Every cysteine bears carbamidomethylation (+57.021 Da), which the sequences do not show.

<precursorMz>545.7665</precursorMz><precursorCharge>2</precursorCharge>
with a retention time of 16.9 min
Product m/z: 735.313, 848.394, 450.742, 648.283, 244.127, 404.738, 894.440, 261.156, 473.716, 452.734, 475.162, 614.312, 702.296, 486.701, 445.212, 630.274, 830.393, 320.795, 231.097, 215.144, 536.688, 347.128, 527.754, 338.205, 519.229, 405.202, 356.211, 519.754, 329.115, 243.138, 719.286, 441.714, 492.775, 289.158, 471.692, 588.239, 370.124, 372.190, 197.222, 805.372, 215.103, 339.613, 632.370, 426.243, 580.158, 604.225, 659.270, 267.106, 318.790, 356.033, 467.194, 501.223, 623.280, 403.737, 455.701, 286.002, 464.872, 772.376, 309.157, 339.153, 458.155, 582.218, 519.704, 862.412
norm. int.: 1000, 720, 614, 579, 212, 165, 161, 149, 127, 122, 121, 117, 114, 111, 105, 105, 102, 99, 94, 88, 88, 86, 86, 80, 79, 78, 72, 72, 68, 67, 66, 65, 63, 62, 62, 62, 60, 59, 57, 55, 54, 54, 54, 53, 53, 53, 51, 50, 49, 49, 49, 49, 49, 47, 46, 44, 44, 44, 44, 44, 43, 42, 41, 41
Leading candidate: ELLSEEENK
ID confidence: very strong
Theoretical neutral mass: 1089.5190 Da
Mass error: -0.5 ppm
Cleavages seen: 4 of 8
Protein match: SAFB-like transcription modulator (SLTM, A0A3Q1NB02)
Residues whose order the peaks leave open: E1-L2, N8-K9
Identified fragments: 243.14 = b2+, 244.13 = y2-NH3+, 261.16 = y2+, 338.21 = b3-H2O+, 356.21 = b3+, 372.19 = y3-H2O+, 501.22 = y4-H2O+, 630.27 = y5-H2O+, 648.28 = y5+, 735.31 = y6+, 830.39 = b7+, 848.39 = y7+

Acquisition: The material is from Bos taurus. Recorded for this sample: material: pool of 4 embryos; time: blastocyst. The proteins underwent trypsin digestion. For these measurements the instrument was timsTOF.